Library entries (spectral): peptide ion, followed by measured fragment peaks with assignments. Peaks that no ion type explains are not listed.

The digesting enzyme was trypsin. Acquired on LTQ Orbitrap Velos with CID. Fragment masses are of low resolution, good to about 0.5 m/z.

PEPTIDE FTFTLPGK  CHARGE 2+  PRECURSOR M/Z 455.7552
(221.1; 21) [a(2)]
(249.1; 26) [b(2)]
(301.2; 12) [y(3)]
(331.7; 5) [y(6)++]
(378.2; 8) [b(3)-H2O]
(414.3; 7) [y(4)]
(446.8; 70) [precursor-H2O++]
(515.4; 15) [y(5)]
(592.3; 5) [b(5)-H2O]
(610.3; 4) [b(5)]
(662.4; 100) [y(6)]
(663.5; 5) [y(6) isotope]
(763.5; 7) [y(7)]
P(correct): 0.99

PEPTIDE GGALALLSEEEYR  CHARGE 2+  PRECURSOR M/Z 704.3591
(338.1; 10) [y(2)]
(370.3; 10) [b(5)]
(455.3; 6) [a(6)]
(467.2; 8) [y(3)]
(483.2; 31) [b(6)]
(568.4; 8) [a(7)]
(578.3; 9) [b(7)-H2O]
(596.3; 69) [b(7) or y(4)]
(665.5; 6) [b(8)-H2O]
(683.3; 23) [b(8)]
(684.4; 6) [b(8) isotope]
(695.2; 12) [precursor-H2O++]
(725.3; 28) [y(5)]
(726.3; 7) [y(5) isotope]
(794.4; 30) [b(9)-H2O]
(812.4; 100) [y(6)]
(813.4; 23) [y(6) isotope]
(907.4; 6) [y(7)-H2O]
(925.5; 47) [y(7)]
(926.4; 12) [y(7) isotope]
(941.5; 8) [b(10)]
(1038.5; 23) [y(8)]
(1039.5; 9) [y(8) isotope]
(1070.5; 11) [b(11)]
(1071.5; 5) [b(11) isotope]
(1109.6; 12) [y(9)]
(1233.6; 8) [b(12)]
(1234.6; 5) [b(12) isotope]
P(correct): 0.99

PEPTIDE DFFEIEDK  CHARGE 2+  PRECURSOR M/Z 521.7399
(235.1; 33) [a(2)]
(244.1; 6) [y(2)-H2O]
(262.1; 44) [y(2)]
(263.1; 20) [b(2)]
(391.0; 13) [y(6)++ or y(3)]
(410.1; 10) [b(3)]
(464.4; 4) [y(7)++]
(487.3; 6) [y(4)-NH3]
(504.3; 21) [y(4)]
(505.4; 3) [y(4) isotope]
(512.7; 10) [precursor-H2O++]
(539.2; 5) [b(4)]
(615.4; 2) [y(5)-H2O]
(633.4; 28) [y(5)]
(652.3; 6) [b(5)]
(780.4; 100) [y(6)]
(896.5; 2) [b(7)]
P(correct): 0.99

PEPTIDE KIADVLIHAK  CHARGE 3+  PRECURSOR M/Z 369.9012
(129.0; 9) [y(1)-H2O]
(234.7; 19) [y(4)++]
(291.2; 27) [y(5)++]
(340.8; 74) [y(6)++]
(355.2; 36) [y(3)]
(411.2; 18) [b(4)-NH3]
(428.2; 26) [b(4)]
(433.9; 44) [y(8)++]
(445.8; 8) [b(8)++]
(468.3; 100) [y(4)]
(469.3; 20) [y(4) isotope]
(481.2; 10) [b(9)++ or y(9)-H2O++]
(490.5; 74) [y(9)++]
(510.3; 28) [b(5)-NH3]
(527.3; 49) [b(5)]
(528.4; 8) [b(5) isotope]
(581.4; 22) [y(5)]
(582.4; 6) [y(5) isotope]
(623.4; 11) [b(6)-NH3]
(640.4; 14) [b(6)]
P(correct): 0.99

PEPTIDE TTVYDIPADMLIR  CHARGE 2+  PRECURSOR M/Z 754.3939
(284.1; 4) [b(3)-H2O]
(562.3; 4) [b(5)-H2O]
(580.3; 6) [b(5)]
(647.4; 3) [y(5)]
(653.5; 8) [y(11)++]
(665.4; 3) [a(6)]
(675.4; 17) [b(6)-H2O]
(693.4; 21) [b(6)]
(718.4; 3) [y(6)]
(815.6; 100) [y(7)]
(816.5; 5) [y(7) isotope]
(928.6; 12) [y(8)]
(929.7; 2) [y(8) isotope]
(1043.6; 22) [y(9)]
(1044.7; 2) [y(9) isotope]
(1206.7; 22) [y(10)]
(1207.7; 2) [y(10) isotope]
P(correct): 0.99